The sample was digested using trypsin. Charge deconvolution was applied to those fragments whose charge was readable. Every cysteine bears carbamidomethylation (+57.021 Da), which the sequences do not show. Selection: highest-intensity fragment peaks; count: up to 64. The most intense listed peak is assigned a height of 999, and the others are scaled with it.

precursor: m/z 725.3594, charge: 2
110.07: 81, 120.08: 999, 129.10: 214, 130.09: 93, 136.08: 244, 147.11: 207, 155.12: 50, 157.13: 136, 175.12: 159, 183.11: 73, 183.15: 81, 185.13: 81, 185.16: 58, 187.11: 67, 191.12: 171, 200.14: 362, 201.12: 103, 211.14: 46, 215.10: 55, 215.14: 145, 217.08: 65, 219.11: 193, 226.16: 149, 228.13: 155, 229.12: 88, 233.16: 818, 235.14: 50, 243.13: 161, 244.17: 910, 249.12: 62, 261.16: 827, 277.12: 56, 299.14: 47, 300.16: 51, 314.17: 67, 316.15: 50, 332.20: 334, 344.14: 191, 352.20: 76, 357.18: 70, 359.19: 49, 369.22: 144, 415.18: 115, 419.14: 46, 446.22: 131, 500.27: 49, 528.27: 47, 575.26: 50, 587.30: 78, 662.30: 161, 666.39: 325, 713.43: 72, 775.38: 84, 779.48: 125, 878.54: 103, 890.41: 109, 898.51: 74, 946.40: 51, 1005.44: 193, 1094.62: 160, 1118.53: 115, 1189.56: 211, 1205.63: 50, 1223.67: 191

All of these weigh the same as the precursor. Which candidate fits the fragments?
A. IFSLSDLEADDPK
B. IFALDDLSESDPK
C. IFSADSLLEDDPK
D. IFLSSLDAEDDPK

Select B (IFALDDLSESDPK).

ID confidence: 0.99
Fragment ions:
ion	m/z
F immonium	120.08
y1-H2O	129.10
y1-NH3	130.09
y1	147.11
internal AL-CO	157.13
internal LS-H2O	183.11
internal AL	185.13
internal FA-CO	191.12
internal LS	201.12
internal SE	217.08
internal FA	219.11
y2-H2O	226.16
internal LD	229.12
a2	233.16
y2	244.17
b2	261.16
internal ALD	300.16
internal DLS	316.15
b3	332.20
internal LDD	344.14
y3	359.19
internal ALDD	415.18
internal SESD	419.14
y4	446.22
y5	575.26
y6	662.30
y7	775.38
y8	890.41
y9	1005.44
y10	1118.53
y11	1189.56